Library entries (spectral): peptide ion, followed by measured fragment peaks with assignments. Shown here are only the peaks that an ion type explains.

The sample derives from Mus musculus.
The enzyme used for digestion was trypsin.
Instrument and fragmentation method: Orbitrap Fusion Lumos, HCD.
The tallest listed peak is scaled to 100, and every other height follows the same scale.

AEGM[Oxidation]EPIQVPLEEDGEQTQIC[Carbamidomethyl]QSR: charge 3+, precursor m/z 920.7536
(169.133,14) "internal-VP-CO"
(175.119,25) "y1+"
(183.149,65) "internal-PI-CO"
(187.071,10) "internal-EG"
(197.128,17) "internal-VP"
(201.087,9) "b2+"
(205.064,10) "internal-GM[Oxidation]"
(211.144,44) "internal-PI"
(228.134,13) "internal-QV"
(258.108,17) "b3+"
(262.151,24) "y2+"
(289.096,12) "internal-C[Carbamidomethyl]Q"
(334.106,21) "internal-EGM[Oxidation]"
(339.202,58) "internal-PIQ"
(340.186,31) "internal-EPI"
(341.145,11) "b4-CH4SO+"
(373.182,9) "y3-NH3+"
(390.209,27) "y3+"
(405.144,16) "b4+"
(438.271,20) "internal-PIQV"
(469.230,18) "internal-PLEE"
(516.176,14) "b5-H2O+"
(533.213,9) "y4-NH3+"
(534.186,16) "b5+"
(550.240,100) "y4+"
(584.255,21) "internal-PLEED"
(663.324,72) "y5+"
(744.323,22) "b7+"
(774.355,19) "y6-NH3+"
(791.382,52) "y6+"
(808.383,11) "b8-CH4SO+"
(872.382,20) "b8+"
(892.430,100) "y7+"
(971.449,30) "b9+"
(1002.478,9) "y8-H2O+"
(1003.462,20) "y8-NH3+"
(1020.489,60) "y8+"
(1149.532,20) "y9+"
(1188.543,14) "y10-H2O+"
(1189.525,10) "y10-NH3+"
(1206.552,86) "y10+"
(1321.578,49) "y11+"
(1432.611,15) "y12-H2O+"
(1433.594,10) "y12-NH3+"
(1450.623,32) "y12+"
(1561.655,14) "y13-H2O+"
(1579.661,26) "y13+"
(1789.795,23) "y15+"
Probability: 0.99

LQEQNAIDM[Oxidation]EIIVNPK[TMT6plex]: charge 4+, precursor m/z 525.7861
(214.119,3) "internal-VN"
(225.123,3) "b2-NH3+"
(230.170,16) "cleaved tag"
(235.074,4) "internal-DM[Oxidation]-CO"
(237.168,21) "y2++"
(240.098,3) "internal-QE-H2O"
(242.150,11) "b2+"
(258.108,5) "internal-QE"
(263.070,17) "internal-DM[Oxidation]"
(277.085,6) "internal-M[Oxidation]E"
(354.141,5) "internal-EQN-H2O"
(371.192,4) "b3+"
(372.152,3) "internal-EQN"
(374.102,4) "internal-DM[Oxidation]E-H2O"
(376.154,3) "internal-IDM[Oxidation]"
(376.276,42) "y1+"
(390.169,6) "internal-M[Oxidation]EI"
(392.112,27) "internal-DM[Oxidation]E"
(443.188,3) "internal-EQNA"
(473.328,100) "y2+"
(499.251,6) "b4+"
(505.196,14) "internal-IDM[Oxidation]E"
(587.371,18) "y3+"
(596.268,4) "b5-NH3+"
(613.293,11) "b5+"
(667.305,7) "b6-NH3+"
(684.331,13) "b6+"
(686.439,12) "y4+"
(797.415,3) "b7+"
(799.525,7) "y5+"
(912.441,3) "b8+"
(1188.518,3) "b10+"
(1189.521,3) "b10+ iso1"
Probability: 0.99

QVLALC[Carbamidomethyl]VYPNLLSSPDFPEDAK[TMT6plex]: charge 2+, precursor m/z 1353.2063
(133.043,8) "imm. C(cam)"
(157.133,4) "internal-LA-CO"
(185.128,9) "internal-LA"
(200.139,20) "a2+"
(210.123,5) "b2-H2O+"
(212.103,19) "internal-PN"
(213.087,6) "internal-PD"
(228.134,23) "b2+"
(230.170,27) "cleaved tag"
(232.111,8) "internal-C[Carbamidomethyl]V-CO"
(260.106,12) "internal-C[Carbamidomethyl]V"
(274.122,8) "internal-LC[Carbamidomethyl]"
(284.197,8) "internal-VLA"
(298.212,5) "internal-LAL"
(323.208,11) "b3-H2O+"
(324.192,36) "b3-NH3+"
(325.187,26) "internal-PNL"
(341.218,25) "b3+"
(345.159,13) "internal-ALC[Carbamidomethyl]"
(373.190,6) "internal-LC[Carbamidomethyl]V"
(376.276,32) "y1+"
(394.245,16) "b4-H2O+"
(395.229,39) "b4-NH3+"
(412.256,22) "b4+"
(423.170,7) "internal-C[Carbamidomethyl]VY"
(438.271,8) "internal-PNLL"
(444.227,5) "internal-ALC[Carbamidomethyl]V"
(447.313,92) "y2+"
(507.329,5) "b5-H2O+"
(508.313,12) "b5-NH3+"
(525.340,9) "b5+"
(562.340,22) "y3+"
(667.360,5) "b6-H2O+"
(685.369,5) "b6+"
(788.435,100) "y5+"
(917.491,5) "y6-H2O+"
(935.504,70) "y6+"
(1050.531,9) "y7+"
(1129.574,5) "y8-H2O+"
(1147.583,66) "y8+"
(1234.617,18) "y9+"
(1321.648,25) "y10+"
(1434.731,10) "y11+"
(1758.909,11) "y14+"
(1759.914,20) "y14+ iso1"
Probability: 0.99